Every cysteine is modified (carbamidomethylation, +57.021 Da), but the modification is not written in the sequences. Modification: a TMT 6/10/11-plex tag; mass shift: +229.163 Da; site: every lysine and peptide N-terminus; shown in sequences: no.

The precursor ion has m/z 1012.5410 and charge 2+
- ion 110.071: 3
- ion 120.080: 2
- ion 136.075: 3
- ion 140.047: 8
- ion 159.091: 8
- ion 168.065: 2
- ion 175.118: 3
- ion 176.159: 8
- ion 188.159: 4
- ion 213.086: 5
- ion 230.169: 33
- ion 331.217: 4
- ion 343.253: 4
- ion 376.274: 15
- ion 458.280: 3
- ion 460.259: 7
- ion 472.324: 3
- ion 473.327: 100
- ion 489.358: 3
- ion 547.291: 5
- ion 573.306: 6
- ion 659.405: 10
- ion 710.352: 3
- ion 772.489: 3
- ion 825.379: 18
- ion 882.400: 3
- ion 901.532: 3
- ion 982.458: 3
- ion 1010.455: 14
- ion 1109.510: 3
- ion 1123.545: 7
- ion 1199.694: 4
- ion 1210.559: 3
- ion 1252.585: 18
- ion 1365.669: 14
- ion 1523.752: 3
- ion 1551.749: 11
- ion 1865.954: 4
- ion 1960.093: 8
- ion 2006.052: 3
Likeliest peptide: LDDYCNVTLIDPK [0.99]
Modifications: only the fixed ones | Molecular formula: C84[13C]8H148N18[15N]2O28S | Mass error: -1.3 ppm | Matched intensity: 52% | Bond coverage: 7 of 12 | Species: Nematostella vectensis | Precursor neutral mass: 2023.067 Da
Interpreted peaks: 376.274 is y1 +K | 473.327 is y2 +P | 343.253 is b1 +L | 458.280 is b2 +D | 573.306 is b3 +D | 1109.510 is b7 | 1210.559 is b8 +T | 1551.749 is b11 +LID | 1523.752 is a11 | 213.086 is internal-DP | 136.075 is imm(Y) | 230.169 is tag ion

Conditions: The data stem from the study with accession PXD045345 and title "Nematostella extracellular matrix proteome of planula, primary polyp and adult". Organism(s): Nematostella vectensis. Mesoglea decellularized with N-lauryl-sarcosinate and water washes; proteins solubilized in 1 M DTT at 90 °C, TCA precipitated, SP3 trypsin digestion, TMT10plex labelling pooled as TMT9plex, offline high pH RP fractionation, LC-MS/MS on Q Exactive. Sample details: material: decellularized mesoglea (extracellular matrix). Digestion of the proteins employed trypsin. MS used: Q Exactive.